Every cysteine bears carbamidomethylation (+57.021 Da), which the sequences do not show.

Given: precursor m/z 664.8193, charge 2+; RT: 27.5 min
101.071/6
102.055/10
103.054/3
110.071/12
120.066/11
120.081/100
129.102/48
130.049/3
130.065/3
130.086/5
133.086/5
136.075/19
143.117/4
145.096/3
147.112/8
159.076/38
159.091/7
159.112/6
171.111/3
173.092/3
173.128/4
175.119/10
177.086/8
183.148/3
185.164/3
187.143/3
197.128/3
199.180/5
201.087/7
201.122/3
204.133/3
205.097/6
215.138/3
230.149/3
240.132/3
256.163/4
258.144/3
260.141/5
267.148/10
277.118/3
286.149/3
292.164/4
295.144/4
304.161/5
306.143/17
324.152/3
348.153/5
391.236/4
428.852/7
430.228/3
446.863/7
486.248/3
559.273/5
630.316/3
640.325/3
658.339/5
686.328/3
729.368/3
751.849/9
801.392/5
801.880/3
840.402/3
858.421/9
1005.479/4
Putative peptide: ATKEEVAEFFGT (prob. 0.99)
Modifications: none
Calculated monoisotopic mass: 1327.6296 Da
Intensity explained: 55%
Cleavages seen: 9 of 11
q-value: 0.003
Species: Saccharomyces cerevisiae
Peptide ends: one end was not made by the enzyme
Explained peaks: 102.055: y1-H2O, 120.066: y1, 120.081: imm F, 143.117: int VA-CO, 145.096: a2, 159.076: y2-H2O, 171.111: int VA, 173.092: b2, 177.086: y2, 201.087: int AE, 205.097: int FG, 230.149: int TK, 240.132: int KE-H2O, 258.144: int KE, 267.148: int FF-CO, 277.118: int EF, 295.144: int FF, 306.143: y3-H2O, 324.152: y3, 348.153: int AEF, 430.228: b4, 559.273: b5, 640.325: b6-H2O, 658.339: b6, 729.368: b7, 840.402: b8-H2O, 858.421: b8, 1005.479: b9

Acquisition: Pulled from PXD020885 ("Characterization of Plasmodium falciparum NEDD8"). Sample origin: Saccharomyces cerevisiae. Experimental condition: strain: BY4741; material: anti-HA immunoprecipitate of cell lysate; genotype: rub1 deletion expressing HA-tagged P. falciparum NEDD8; treatment: anti-HA immunoprecipitation; medium: YPD; extract: in-gel tryptic digest. Enzyme: trypsin. Mass spectrometer Q Exactive HF, fragmentation HCD.